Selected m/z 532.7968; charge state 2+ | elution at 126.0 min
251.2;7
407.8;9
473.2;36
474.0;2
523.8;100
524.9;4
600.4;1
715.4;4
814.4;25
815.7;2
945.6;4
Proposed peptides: {"[TMT6plex]-LSGLDVMT": "99%"}
Mods: a TMT 6/10/11-plex tag on the N-terminus; Precursor error: +0.4 ppm; Backbone bonds with an ion: 4 of 7; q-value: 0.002; Protein's organism: Paratrimastix pyriformis; Stretches of unproven order: L1-L4
Fragment matches: 523.8 precursor-H2O²⁺ | 814.4 b6 | 251.2 y2 | 715.4 b5 | 945.6 b7 | 600.4 b4

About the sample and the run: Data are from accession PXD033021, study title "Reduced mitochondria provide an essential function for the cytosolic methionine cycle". The sample is from Paratrimastix pyriformis. The protease here was trypsin. Fragmentation: CID; instrument: Orbitrap Fusion. Expect fragment mass errors of up to 0.5 m/z.